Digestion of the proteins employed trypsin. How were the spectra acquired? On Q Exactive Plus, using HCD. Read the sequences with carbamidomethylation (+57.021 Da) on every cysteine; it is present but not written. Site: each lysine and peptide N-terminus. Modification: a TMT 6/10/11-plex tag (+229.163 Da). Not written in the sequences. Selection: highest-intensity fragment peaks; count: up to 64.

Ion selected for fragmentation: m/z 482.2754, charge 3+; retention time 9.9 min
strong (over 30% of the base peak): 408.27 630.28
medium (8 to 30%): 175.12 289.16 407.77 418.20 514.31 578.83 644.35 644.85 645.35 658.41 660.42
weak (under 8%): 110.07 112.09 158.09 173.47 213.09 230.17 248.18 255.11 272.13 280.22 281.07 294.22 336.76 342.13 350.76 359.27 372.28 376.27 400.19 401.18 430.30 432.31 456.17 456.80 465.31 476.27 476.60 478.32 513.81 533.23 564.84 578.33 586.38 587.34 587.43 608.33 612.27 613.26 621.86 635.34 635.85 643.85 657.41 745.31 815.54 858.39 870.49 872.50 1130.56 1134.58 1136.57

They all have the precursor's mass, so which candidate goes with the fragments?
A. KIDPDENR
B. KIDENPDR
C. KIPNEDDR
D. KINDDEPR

Choice A, KIDPDENR. The number of matched b and y ions is 16 for A, 11 for B, 8 for C and 7 for D.

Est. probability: 99%
What each peak is: 408.27 b3^2, 630.28 y5, 514.31 b5^2, 418.20 y3, 289.16 y2, 578.83 b6^2, 175.12 y1, 230.17 whole tag, 476.60 prec-17^3, 635.85 b7^2, 294.22 b1^2, 613.26 y5-17, 272.13 y2-17, 350.76 b2^2, 476.27 prec-18^3, 858.39 y7, 745.31 y6, 112.09 imm(R-17), 158.09 y1-17, 401.18 y3-17, 815.54 b3, 213.09 internal DP, 400.19 y3-18, 342.13 internal PDE, 587.43 b1, 456.17 internal PDEN, 533.23 y4, 612.27 y5-18, 456.80 b4^2